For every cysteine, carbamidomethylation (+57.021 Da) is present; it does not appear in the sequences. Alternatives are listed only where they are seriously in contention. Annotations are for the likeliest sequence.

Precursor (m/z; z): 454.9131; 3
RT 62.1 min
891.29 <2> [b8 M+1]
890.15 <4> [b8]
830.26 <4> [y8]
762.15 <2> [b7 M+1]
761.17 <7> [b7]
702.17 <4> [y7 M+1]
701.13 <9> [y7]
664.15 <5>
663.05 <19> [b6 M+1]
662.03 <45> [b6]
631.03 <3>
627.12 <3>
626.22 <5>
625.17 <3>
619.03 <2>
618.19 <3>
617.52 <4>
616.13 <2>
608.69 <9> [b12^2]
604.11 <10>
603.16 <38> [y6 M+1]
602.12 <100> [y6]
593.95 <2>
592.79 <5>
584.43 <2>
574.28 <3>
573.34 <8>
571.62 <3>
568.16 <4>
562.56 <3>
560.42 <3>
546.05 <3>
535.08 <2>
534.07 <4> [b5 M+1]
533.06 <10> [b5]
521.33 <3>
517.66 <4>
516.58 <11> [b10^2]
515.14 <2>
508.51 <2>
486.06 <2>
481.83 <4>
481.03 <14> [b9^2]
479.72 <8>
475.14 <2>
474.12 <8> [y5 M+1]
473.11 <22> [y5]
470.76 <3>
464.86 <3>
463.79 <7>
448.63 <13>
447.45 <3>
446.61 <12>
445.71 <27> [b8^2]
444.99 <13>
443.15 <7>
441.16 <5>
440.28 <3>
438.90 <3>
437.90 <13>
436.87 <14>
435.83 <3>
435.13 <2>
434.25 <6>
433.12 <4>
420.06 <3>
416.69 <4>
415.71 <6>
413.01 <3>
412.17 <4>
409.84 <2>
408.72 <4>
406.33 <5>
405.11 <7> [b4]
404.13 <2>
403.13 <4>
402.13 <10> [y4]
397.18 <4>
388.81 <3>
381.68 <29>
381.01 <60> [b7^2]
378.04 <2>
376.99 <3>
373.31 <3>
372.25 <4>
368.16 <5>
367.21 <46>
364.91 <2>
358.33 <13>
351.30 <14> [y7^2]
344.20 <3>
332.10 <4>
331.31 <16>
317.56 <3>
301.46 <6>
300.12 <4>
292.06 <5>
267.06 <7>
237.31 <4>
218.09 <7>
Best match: YGAIQEVEAAIAK, very high
Elemental formula: C61H99N15O20
Calculated monoisotopic mass: 1361.7191 Da
Matched intensity: 50%
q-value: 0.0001
Precursor neutral mass: 1361.717 Da

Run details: Proteins were cut into peptides with trypsin. The method of fragmentation was CID. The fragment scans are low resolution (about ±0.5 m/z).